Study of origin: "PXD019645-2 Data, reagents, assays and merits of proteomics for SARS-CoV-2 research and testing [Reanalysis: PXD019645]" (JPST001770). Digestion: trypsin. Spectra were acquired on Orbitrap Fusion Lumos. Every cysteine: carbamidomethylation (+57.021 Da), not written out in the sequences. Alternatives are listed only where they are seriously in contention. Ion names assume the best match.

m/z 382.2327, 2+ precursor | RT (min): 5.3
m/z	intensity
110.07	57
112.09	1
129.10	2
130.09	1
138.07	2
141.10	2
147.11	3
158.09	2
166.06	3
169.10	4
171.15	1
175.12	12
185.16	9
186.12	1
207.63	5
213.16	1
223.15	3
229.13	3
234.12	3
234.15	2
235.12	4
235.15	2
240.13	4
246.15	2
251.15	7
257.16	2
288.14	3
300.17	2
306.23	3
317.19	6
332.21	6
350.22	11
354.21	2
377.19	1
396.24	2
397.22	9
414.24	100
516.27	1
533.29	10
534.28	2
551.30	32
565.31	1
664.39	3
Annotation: y(1) at 175.12, y(2) at 246.15, y(3) at 317.19, y(4) at 414.24, y(4)^2 at 207.63, y(5) at 551.30, b(2) at 213.16, b(3) at 350.22, y(1)-NH3 at 158.09, y(2)-NH3 at 229.13, y(3)-NH3 at 300.17, y(4)-H2O at 396.24, y(4)-NH3 at 397.22, y(5)-NH3 at 534.28, b(3)-H2O at 332.21, a(2) at 185.16, int PA-CO at 141.10, int PA at 169.10, int HP at 235.12, int PAA at 240.13, int HPAA at 377.19, immonium H at 110.07, immonium R-NH3 at 112.09
What it could be:
* IVHPAAR (prob. 0.99)
Modified residues: none | Precursor error: +1.0 ppm | Explained intensity: 83% | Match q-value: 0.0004 | Neutral mass: 762.451 Da